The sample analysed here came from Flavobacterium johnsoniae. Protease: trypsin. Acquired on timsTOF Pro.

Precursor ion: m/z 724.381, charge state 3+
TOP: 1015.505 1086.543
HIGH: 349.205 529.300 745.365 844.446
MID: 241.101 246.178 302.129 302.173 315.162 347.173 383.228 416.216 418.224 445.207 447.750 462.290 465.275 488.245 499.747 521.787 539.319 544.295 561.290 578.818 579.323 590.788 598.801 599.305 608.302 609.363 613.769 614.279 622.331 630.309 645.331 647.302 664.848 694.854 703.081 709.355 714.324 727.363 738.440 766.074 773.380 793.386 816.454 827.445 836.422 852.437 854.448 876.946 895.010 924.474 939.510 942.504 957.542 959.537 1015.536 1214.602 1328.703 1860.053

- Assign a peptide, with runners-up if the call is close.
    TLSVQSEVLQAYQDFITTK (99%)

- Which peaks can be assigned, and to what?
  349.205 → y3
462.290 → y4
609.363 → y5
852.437 → y7
1015.505 → y8
1086.543 → y9
1214.602 → y10
302.173 → b3
529.300 → b5
745.365 → b7
844.446 → b8
957.542 → b9
499.747 → y8-NH3++
598.801 → y10-H2O++
876.946 → y15-H2O++
383.228 → b4-H2O
599.305 → b6-NH3
727.363 → b7-H2O
939.510 → b9-H2O

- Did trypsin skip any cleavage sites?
  No missed cleavages.

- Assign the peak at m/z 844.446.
  The peak at m/z 844.446 is assigned to b8, which represents the first 8 residues (TLSVQSEV), charge 1+.

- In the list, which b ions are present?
  b3, b5, b7, b8 and b9.